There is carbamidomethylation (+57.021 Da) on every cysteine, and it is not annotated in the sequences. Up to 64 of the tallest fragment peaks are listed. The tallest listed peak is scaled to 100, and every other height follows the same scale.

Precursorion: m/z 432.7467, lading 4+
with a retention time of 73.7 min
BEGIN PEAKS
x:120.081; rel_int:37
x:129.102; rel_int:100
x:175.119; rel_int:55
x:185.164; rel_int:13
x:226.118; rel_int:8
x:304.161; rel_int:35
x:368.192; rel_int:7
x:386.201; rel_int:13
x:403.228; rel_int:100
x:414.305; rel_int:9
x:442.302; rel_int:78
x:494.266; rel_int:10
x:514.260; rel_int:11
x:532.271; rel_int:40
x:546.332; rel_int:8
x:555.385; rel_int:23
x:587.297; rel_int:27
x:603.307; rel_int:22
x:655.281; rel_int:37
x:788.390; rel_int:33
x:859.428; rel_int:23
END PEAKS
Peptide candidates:
#1 KVTLLADKAGQAEVER, probability 99%
Formula: C74H130N22O25 | Theoretical neutral mass: 1726.9577 Da | Precursor mass error: -0.0 ppm | Intensity explained: 71% | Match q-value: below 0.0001 | Protein: Probable cytosol aminopeptidase (pepA, Q88P73) | Protein's organism: Pseudomonas putida | Observed mass: 1726.958 Da | Residues whose order the peaks leave open: K1-L4, G10-Q11
Peak annotations:
175.119 → y(1)
304.161 → y(2)
403.228 → y(3)
532.271 → y(4)
603.307 → y(5)
788.390 → y(7)
859.428 → y(8)
494.266 → y(9)^2
368.192 → y(10)^3
587.297 → y(11)^2
442.302 → b(4)
555.385 → b(5)
386.201 → y(3)-NH3
514.260 → y(4)-H2O
414.305 → a(4)

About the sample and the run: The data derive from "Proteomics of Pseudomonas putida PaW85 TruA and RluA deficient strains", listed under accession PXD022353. The origin of the sample is Pseudomonas putida KT2440. Sample conditions: strain: PaW85 (KT2440 isogenic); material: whole cells; genotype: rluA deletion; medium: M9 glucose + casamino acids; time: mid-log phase. Proteins were proteolysed with trypsin. The peptides were measured on LTQ Orbitrap XL.